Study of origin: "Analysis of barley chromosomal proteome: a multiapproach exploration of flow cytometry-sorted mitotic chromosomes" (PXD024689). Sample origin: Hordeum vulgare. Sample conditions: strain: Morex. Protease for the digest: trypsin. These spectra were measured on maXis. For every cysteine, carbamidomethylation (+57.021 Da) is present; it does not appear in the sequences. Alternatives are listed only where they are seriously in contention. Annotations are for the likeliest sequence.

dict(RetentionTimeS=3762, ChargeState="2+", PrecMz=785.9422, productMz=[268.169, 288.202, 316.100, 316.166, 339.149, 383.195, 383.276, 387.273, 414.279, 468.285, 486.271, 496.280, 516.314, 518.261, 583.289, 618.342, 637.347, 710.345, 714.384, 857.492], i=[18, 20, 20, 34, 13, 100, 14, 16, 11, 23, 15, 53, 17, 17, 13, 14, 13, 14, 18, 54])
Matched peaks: 288.202 (y2+), 387.273 (y3+), 516.314 (y4+), 857.492 (y7+), 316.166 (b3+), 486.271 (b5+), 714.384 (b7+), 583.289 (b6-H2O+), 383.195 (int. PLGD), 496.280 (int. PLGDL)
Top candidate: AFPLGDLPMLEVLR
Conf.: very likely
Modifications: none | Molecular formula: C73H119N17O19S | Cleavages seen: 6 of 13 | Neutral mass: 1569.870 Da | Order not fixed by the main ion series: A1-P3, L4-G5, D6-L7, P8-L10, L13-R14